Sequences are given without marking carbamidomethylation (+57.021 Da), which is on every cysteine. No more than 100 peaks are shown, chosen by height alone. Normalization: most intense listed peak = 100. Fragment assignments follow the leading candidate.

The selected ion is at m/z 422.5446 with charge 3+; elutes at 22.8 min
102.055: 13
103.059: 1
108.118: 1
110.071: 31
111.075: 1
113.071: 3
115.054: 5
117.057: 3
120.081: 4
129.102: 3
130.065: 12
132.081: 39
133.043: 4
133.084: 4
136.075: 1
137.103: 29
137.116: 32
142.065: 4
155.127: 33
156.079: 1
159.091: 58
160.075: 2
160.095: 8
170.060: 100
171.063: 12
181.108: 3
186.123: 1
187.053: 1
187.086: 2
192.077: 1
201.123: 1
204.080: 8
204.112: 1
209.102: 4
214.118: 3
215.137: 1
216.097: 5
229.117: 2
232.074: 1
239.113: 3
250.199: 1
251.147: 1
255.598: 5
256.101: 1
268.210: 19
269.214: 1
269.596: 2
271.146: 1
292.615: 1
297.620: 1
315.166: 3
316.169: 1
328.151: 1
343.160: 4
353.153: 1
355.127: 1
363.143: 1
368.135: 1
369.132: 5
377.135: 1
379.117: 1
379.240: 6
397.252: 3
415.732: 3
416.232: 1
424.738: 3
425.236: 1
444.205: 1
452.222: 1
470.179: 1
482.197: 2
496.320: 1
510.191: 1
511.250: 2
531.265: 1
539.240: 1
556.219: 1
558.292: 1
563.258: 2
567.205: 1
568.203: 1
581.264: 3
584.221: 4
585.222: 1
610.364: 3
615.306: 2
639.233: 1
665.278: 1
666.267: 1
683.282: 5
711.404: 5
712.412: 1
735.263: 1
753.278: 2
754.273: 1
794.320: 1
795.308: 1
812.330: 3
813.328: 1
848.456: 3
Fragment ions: y1 at 155.13; y2 at 268.21; y3 at 397.25; y4 at 496.32; y5 at 610.36; y6 at 711.40; y7++ at 424.74; y1-H2O at 137.12; y2-H2O at 250.20; y3-H2O at 379.24; y7-H2O++ at 415.73; y9-H2O++ at 531.27; b6-NH3 at 753.28; internal-TNV at 315.17; internal-NVE at 343.16; internal-HTN at 353.15; internal-CAH at 369.13; internal-TNVE at 444.21; internal-HTNV at 452.22; internal-CAHT at 470.18; immonium E at 102.06; immonium H at 110.07; immonium C(cam) at 133.04; immonium W at 159.09; immonium E 13C at 103.06; immonium H 13C at 111.08; immonium W 13C at 160.10; y2 13C at 269.21; internal-TNV 13C at 316.17; y7-H2O++ 13C at 416.23; y7++ 13C at 425.24; y6 13C at 712.41
Peptide call: WCAHTNVELK(+8) - firm, 99%
Calculated mass: 1264.6114 Da
Error: +0.5 ppm
Cleavages seen: 7 of 9
Protein match: DNA-dependent protein kinase catalytic subunit (PRKDC, P78527)
Protein positions: 300-309
Protein's organism: Homo sapiens
Residues the ladder does not order: W1-A3

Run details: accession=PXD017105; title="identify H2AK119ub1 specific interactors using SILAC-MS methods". Taxonomy: Homo sapiens. Conditions of this sample: strain: HEK293T; material: nuclear extract pull-down; extract: mononucleosome pull-down, in-gel digest; bait: H2AK119ub1 mononucleosome and unmodified H2A mononucleosome mixed. Protein digestion was performed with trypsin. Data were collected with HCD fragmentation on Q Exactive.